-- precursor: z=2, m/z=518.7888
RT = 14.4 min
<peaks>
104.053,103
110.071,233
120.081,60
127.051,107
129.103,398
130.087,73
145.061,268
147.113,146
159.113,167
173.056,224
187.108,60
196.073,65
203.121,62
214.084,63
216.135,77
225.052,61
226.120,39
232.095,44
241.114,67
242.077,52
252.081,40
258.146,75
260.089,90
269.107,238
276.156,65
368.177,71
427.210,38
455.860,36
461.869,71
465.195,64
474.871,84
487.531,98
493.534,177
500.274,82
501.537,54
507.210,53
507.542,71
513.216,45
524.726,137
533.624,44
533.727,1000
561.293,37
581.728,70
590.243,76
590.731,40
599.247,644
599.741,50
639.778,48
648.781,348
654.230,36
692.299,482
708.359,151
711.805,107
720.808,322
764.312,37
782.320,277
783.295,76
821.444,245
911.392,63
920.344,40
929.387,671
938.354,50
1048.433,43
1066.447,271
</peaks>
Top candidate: SKLFEEGVK 90%
Modified residues: none; Mass error: +2.9 ppm; Matched intensity: 13%; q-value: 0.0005; Protein: Conserved hypothetical archeal protein (MMP1704, Q6LWK5); Protein positions: 110-118; Organism: Methanococcus maripaludis
Explained peaks: {"y1-H2O": 129.103, "y7": 821.444, "y6": 708.359, "y1": 147.113, "b2": 216.135, "y1-NH3": 130.087, "F immonium": 120.081, "y5": 561.293}

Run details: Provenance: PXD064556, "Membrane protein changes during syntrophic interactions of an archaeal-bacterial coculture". The study's record names Nitratidesulfovibrio vulgaris str. Hildenborough and Methanococcus maripaludis S2. The study examines how membrane proteins change when the methanogenic archaeon Methanococcus maripaludis grows in syntrophic coculture with the bacterium Desulfovibrio vulgaris. Monocultures of each partner and cocultures were grown anaerobically in CCMA medium to stationary phase, in 5 biological replicates each, and analysed by label-free proteomics. Sample conditions: treatment: monoculture; material: whole cells; medium: CCMA medium, anaerobic, 37 °C; time: stationary phase. The protease here was trypsin. Instrument and fragmentation method: Orbitrap Exploris 480, HCD.